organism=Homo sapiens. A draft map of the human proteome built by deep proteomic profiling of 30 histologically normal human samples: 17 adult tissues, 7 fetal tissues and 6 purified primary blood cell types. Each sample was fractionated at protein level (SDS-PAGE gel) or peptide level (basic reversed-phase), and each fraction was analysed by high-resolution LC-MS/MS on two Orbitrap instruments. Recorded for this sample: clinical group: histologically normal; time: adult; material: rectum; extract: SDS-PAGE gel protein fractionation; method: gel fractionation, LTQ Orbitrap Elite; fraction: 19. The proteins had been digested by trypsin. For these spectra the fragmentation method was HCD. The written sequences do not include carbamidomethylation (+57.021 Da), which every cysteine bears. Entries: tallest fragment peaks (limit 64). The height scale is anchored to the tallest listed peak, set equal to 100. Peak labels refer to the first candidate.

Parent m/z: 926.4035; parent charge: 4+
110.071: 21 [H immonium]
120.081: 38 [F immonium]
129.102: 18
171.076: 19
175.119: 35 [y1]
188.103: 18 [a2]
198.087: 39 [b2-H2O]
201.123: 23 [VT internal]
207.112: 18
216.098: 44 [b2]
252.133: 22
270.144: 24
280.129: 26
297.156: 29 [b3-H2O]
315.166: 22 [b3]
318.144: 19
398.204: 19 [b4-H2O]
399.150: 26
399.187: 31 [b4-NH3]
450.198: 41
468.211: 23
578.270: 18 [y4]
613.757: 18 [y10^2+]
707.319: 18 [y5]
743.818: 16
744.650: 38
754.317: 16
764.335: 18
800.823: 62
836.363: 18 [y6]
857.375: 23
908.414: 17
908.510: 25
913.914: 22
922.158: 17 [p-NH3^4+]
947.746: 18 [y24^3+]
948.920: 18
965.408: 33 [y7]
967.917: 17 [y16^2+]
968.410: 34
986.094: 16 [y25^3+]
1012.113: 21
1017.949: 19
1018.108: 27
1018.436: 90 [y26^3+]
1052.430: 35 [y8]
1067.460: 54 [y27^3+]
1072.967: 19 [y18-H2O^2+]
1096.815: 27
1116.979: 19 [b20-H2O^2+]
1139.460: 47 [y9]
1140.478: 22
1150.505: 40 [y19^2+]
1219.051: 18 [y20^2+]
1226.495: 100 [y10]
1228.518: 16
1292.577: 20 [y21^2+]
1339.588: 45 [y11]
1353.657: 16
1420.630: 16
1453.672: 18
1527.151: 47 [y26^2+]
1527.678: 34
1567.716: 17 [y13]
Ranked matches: {"QSVTSFPDADAFHHQ[+0.9840]VHDDDLLSSSEEECKDR": "98%"}
Molecular formula: C154H228N44O61S | Calculated monoisotopic mass: 3701.5812 Da | Error: +1.0 ppm | Intensity explained: 59% | Cleavages seen: 20 of 31 | Species: Homo sapiens | Neutral mass: 3701.585 Da | Order taken from the database: Q1-S2, T4-S5, A9-A11, H14-V16, H17-D19, D20-L21, C29-D31